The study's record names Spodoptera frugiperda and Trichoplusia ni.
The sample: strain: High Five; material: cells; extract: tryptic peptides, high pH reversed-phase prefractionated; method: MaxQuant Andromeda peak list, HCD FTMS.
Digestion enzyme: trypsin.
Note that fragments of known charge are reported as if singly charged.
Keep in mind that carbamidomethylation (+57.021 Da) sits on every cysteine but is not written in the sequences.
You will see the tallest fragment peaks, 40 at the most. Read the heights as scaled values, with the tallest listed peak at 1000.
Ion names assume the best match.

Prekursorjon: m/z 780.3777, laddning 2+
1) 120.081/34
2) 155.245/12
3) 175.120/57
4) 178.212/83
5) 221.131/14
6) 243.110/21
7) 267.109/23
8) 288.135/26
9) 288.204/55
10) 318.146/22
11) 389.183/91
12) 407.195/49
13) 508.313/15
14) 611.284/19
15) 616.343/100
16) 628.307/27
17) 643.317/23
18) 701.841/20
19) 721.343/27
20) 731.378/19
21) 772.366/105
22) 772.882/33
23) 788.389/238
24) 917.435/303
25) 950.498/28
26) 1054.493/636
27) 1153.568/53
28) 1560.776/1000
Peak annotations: 175.120 y1; 288.204 y2; 616.343 y6; 731.378 y7; 788.389 y8; 917.435 y9; 1054.493 y10; 1153.568 y11; 407.195 b4; 643.317 b6; 772.366 b7; 288.135 b3-H2O; 389.183 b4-H2O; 267.109 internal HE; 120.081 immonium F
Potential peptides: {"ASFTVHEGDAAGELR": "99%"}
Modifications: none
Elemental formula: C66H102N20O24
Precursor mass error: +2.1 ppm
Explained intensity: 58%
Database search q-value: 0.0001
Measured neutral mass: 1558.741 Da